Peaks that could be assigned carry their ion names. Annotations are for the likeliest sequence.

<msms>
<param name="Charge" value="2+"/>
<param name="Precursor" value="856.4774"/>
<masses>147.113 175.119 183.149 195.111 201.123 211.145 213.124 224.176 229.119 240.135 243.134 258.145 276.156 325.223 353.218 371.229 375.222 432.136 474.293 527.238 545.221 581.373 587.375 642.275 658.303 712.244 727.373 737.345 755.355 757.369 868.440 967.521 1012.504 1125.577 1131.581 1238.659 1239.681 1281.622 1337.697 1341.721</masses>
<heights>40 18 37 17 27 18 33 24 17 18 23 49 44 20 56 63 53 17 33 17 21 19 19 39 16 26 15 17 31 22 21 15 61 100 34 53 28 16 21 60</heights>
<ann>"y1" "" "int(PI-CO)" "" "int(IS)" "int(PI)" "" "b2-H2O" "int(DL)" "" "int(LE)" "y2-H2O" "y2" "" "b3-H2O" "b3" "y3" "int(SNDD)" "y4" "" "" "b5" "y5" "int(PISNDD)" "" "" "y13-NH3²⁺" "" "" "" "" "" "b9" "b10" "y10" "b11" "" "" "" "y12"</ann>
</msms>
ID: KLEPISNDDLLVVEK
ID confidence: 99%
Calculated monoisotopic mass: 1710.9404 Da
Bond coverage: 8 of 14
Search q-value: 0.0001
Source protein: Myoferlin (MYOF, Q9NZM1)
Taxon: Homo sapiens
Order not shown by the fragments: K1-E3, P4-I5, S6-D9

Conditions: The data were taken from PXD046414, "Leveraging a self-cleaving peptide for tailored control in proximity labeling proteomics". Sampled organism(s): Homo sapiens. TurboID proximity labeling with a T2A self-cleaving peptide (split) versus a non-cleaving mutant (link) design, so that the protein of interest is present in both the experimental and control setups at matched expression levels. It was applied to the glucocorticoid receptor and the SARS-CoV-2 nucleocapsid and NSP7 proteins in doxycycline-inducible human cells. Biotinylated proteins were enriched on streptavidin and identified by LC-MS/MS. Conditions of this sample: material: cells; extract: streptavidin pull-down of biotinylated proteins. Cleaved with trypsin. The measurements were made on Q Exactive HF. Fragments with a clear isotope pattern were recalculated as singly charged ions.